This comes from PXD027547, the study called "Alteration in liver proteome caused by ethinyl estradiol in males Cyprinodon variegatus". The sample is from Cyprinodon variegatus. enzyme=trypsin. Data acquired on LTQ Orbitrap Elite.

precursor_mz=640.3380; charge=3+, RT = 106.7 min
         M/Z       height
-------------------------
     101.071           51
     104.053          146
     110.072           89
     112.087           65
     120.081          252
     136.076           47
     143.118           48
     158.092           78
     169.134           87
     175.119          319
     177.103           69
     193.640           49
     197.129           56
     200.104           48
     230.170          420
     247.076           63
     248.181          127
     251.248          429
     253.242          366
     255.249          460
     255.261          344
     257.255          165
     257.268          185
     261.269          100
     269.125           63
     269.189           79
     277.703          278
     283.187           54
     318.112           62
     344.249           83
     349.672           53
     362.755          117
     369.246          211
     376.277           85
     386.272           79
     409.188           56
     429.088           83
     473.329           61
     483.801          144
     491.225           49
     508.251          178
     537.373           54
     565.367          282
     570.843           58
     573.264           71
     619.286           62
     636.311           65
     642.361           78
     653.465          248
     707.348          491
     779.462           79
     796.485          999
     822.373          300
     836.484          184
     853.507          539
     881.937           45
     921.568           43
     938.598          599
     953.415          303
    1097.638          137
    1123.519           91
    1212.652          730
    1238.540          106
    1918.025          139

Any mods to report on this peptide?
Yes, a TMT 6/10/11-plex tag on the N-terminus.

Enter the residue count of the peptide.
It has 15 residues.

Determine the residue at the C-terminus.
It is arginine (R).

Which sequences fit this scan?
[TMT6plex]-RPVVDGIMDAQGFER [confident, 99%]

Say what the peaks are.
101.071 is immonium Q | 104.053 is immonium M | 112.087 is immonium R-NH3 | 120.081 is immonium F | 158.092 is y1-NH3 | 169.134 is internal PV-CO | 175.119 is y1 | 193.640 is b1++ | 197.129 is internal PV | 200.104 is internal AQ | 230.170 is cleaved tag | 247.076 is internal MD | 283.187 is b3-NH3++ | 318.112 is internal MDA | 386.272 is b1 | 483.801 is b7++ | 491.225 is y4-NH3 | 508.251 is y4 | 565.367 is b3-NH3 | 619.286 is y5-NH3 | 636.311 is y5 | 707.348 is y6 | 779.462 is b5-NH3 | 796.485 is b5 | 822.373 is y7 | 836.484 is b6-NH3 | 853.507 is b6 | 953.415 is y8 | 1097.638 is b8 | 1123.519 is y10 | 1212.652 is b9 | 1238.540 is y11

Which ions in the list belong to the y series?
y1, y4, y5, y6, y7, y8, y10 and y11.